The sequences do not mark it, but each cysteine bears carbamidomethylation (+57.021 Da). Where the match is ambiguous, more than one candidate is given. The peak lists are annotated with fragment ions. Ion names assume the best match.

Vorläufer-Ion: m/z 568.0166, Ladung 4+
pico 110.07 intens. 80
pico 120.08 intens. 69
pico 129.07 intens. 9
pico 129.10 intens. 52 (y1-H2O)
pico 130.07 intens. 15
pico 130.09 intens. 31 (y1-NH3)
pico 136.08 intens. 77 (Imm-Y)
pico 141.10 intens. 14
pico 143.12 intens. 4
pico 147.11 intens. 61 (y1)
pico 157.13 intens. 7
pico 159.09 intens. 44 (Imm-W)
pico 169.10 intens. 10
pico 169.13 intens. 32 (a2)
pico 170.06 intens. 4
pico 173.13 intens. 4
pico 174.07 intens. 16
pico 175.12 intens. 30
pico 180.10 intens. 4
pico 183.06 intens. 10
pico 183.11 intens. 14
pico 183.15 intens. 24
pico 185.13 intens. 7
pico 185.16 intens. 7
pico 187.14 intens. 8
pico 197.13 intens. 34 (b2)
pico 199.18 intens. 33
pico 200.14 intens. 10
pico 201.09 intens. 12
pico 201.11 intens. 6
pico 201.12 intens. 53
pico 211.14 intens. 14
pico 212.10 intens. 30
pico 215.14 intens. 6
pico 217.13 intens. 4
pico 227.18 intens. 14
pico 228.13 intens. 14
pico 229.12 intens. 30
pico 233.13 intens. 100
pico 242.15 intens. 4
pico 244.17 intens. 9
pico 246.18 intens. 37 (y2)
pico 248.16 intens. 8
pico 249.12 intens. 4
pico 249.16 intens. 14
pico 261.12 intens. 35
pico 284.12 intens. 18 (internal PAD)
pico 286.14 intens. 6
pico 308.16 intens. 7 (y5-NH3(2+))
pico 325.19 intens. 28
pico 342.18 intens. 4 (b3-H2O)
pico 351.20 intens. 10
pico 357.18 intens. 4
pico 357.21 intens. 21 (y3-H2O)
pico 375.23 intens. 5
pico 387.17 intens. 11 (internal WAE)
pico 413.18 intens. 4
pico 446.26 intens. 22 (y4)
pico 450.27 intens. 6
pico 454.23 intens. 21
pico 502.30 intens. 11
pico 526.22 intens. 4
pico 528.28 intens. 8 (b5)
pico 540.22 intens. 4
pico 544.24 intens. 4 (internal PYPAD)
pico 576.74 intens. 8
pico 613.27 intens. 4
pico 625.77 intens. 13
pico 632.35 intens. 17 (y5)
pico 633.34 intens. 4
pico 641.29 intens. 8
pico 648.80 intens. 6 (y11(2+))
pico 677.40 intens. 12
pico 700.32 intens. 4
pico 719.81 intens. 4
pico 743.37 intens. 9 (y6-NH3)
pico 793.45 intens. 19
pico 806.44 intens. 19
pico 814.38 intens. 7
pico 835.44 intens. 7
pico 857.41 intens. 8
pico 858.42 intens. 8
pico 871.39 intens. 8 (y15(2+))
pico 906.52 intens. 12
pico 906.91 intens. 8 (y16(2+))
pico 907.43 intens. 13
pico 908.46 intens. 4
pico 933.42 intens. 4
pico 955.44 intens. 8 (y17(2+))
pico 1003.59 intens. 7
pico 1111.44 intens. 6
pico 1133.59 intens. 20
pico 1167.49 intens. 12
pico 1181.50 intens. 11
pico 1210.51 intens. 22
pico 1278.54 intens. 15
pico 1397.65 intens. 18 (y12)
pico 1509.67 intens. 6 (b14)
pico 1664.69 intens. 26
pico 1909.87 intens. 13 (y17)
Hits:
#1 VPYPADTQTAQVEAQWAEVK, carrying a calcium ion in place of two protons (+37.947 Da) at an undetermined site, high
Observed mass: 2268.037 Da

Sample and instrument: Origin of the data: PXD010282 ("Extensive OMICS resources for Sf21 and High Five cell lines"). The study covers Spodoptera frugiperda and Trichoplusia ni. The sample: strain: Sf21; material: cells; extract: tryptic peptides, high pH reversed-phase prefractionated; method: MaxQuant Andromeda peak list, HCD FTMS. The protein sample was treated with trypsin for digestion. Charge deconvolution was applied to those fragments whose charge was readable.